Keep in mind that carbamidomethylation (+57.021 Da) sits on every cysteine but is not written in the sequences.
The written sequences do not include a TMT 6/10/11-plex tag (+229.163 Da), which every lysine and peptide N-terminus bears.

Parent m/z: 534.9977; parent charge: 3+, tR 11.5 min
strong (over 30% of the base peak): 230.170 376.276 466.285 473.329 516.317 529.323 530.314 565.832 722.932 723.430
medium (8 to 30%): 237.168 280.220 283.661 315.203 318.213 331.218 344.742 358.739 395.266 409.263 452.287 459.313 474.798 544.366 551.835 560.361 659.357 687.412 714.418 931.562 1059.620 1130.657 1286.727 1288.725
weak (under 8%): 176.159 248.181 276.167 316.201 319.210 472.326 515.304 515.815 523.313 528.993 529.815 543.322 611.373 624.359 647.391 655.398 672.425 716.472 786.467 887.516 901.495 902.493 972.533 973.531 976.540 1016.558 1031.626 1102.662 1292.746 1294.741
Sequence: KETNQAPK 0.99
Modified residues: only the fixed ones | Chemical formula: C62[13C]12H126N15[15N]3O20 | Precursor error: +0.2 ppm | Cleavages seen: 7 of 7 | Protein's organism: Rattus norvegicus | Neutral mass: 1601.971 Da
Assignments: 473.329: y2 | 530.314: b5++ | 230.170: cleaved tag | 529.323: p-NH3+++ | 466.285: b4++ | 565.832: b6++ | 376.276: y1 | 544.366: y3 | 358.739: b2++ | 1059.620: b5 | 1130.657: b6 | 931.562: b4 | 237.168: y2++ | 409.263: b3++ | 528.993: p-H2O+++ | 1031.626: a5 | 1102.662: a6 | 887.516: y6 | 786.467: y5 | 716.472: b2 | 672.425: y4 | 1016.558: y7 | 655.398: y4-NH3

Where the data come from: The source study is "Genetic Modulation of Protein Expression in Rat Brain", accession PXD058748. This sample is of Rattus norvegicus origin. Digestion of the proteins employed trypsin. Precursors were fragmented using HCD; instrument: Orbitrap Fusion.